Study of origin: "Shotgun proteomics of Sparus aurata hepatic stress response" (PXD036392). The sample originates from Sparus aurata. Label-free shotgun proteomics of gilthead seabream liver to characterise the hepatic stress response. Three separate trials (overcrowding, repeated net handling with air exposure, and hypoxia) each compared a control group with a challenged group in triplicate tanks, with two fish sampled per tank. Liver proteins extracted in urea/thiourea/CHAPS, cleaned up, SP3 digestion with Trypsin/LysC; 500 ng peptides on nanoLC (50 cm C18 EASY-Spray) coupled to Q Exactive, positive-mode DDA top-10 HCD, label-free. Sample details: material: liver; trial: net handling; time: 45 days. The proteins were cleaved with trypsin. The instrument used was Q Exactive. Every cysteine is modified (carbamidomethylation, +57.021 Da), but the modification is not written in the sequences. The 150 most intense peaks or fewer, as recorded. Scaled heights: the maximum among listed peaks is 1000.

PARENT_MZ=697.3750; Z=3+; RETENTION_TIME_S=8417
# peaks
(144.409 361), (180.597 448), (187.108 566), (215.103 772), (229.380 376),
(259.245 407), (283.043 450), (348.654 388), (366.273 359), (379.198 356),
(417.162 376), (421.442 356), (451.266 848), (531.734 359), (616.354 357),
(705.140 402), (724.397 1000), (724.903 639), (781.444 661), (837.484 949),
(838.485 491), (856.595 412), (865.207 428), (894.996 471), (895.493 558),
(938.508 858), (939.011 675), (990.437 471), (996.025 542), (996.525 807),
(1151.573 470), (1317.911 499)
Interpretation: VDSDILSELVRPSIDYIR
Match probability: 90%
Mods: none
Molecular formula: C92H152N24O31
Precursor mass error: -1.1 ppm
Matched intensity: 55%
Cleavages seen: 7 of 17
Taxon: Sparus aurata
Observed mass: 2089.103 Da
Order not shown by the fragments: S7-E8, L9-D15, Y16-R18
What each peak is:
- a2, 187.108
- b2, 215.103
- b4, 417.162
- y3, 451.266
- y10(2+), 616.354
- y12(2+), 724.397
- y12(2+) iso1, 724.903
- y14(2+), 837.484
- y15(2+), 894.996
- y15(2+) iso1, 895.493
- y16(2+), 938.508
- y16(2+) iso1, 939.011
- y17(2+), 996.025
- y17(2+) iso1, 996.525